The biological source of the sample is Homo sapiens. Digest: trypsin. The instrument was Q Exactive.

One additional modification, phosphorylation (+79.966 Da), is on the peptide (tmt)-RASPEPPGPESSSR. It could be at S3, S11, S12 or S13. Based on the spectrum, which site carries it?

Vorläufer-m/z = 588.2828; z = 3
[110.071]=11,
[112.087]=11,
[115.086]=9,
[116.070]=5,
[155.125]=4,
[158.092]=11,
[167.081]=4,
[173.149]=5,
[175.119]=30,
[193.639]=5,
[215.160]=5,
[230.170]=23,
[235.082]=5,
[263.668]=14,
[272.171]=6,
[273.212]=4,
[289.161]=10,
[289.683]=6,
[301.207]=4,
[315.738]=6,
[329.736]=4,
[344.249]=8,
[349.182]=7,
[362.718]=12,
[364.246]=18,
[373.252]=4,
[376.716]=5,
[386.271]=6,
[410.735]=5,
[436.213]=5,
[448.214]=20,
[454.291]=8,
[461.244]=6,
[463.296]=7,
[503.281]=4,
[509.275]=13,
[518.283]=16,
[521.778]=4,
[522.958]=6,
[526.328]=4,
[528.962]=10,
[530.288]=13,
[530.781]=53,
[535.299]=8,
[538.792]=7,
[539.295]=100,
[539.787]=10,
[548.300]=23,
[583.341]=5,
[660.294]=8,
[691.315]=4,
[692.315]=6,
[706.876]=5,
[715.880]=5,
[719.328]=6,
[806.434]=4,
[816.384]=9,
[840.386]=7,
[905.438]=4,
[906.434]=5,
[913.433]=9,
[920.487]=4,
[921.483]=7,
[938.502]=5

S3, not S11, is consistent with y7 at 719.328, y8 at 816.384 and y9 at 913.433. ion(s): y3 at 349.182, y8 at 816.384 and y9 at 913.433 | fits: S3 | does not fit: S12. y3 at 349.182, y8 at 816.384 and y9 at 913.433 can be explained by S3 but not by S13. site: S3 | peptide: (tmt)-RAS(ph)PEPPGPESSSR.

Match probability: 0.99
Fragment ions: [(112.087, "immonium R-NH3"), (158.092, "y1-NH3"), (175.119, "y1"), (193.639, "b1(2+)"), (230.170, "intact tag"), (263.668, "b3-H3PO4(2+)"), (349.182, "y3"), (376.716, "b5-H3PO4(2+)"), (386.271, "b1"), (436.213, "y4"), (448.214, "y9-H2O(2+)"), (526.328, "b3-H3PO4"), (719.328, "y7"), (816.384, "y8"), (913.433, "y9")]